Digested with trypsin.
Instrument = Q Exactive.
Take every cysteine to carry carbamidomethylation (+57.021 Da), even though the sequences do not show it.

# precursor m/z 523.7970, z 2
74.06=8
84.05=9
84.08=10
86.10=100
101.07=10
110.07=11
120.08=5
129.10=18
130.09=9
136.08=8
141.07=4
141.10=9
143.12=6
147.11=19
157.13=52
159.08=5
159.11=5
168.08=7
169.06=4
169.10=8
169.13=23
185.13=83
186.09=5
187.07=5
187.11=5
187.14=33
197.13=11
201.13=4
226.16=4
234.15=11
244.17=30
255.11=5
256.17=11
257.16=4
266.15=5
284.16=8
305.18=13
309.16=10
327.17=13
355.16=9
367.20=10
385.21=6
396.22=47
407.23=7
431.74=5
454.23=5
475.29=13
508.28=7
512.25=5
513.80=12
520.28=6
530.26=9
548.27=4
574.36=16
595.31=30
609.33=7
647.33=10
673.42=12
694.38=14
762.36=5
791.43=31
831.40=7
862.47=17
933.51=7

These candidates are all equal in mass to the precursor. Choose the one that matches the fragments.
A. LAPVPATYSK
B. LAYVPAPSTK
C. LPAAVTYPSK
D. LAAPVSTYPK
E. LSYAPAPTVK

The answer is D. b and y ions with a match: 6 for A, 5 for B, 5 for C, 13 for D and 3 for E.

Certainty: 99%
Matched peaks:
- imm(L/I), 86.10
- b2, 185.13
- a2, 157.13
- y7²⁺, 396.22
- y7, 791.43
- y2, 244.17
- y5, 595.31
- internal PV-CO, 169.13
- y1, 147.11
- y1-H2O, 129.10
- y8, 862.47
- y6, 694.38
- internal PV, 197.13
- b3, 256.17
- imm(K-NH3), 84.08
- internal AP-CO, 141.10
- y1-NH3, 130.09
- imm(Y), 136.08
- internal PVS, 284.16
- imm(T), 74.06
- internal AP, 169.10
- y9, 933.51
- y4, 508.28
- y3, 407.23
- internal PVST, 385.21
- y8²⁺, 431.74
- internal VS-CO, 159.11
- internal VS, 187.11
- internal PVS-H2O, 266.15
- y2-H2O, 226.16
- internal PVSTY, 548.27
Looks chimeric with: QGSVVVGIASK/2 at m/z 522.81, with b2 186.09, y2 234.15, y3 305.18, y5 475.29, y6 574.36, y7 673.42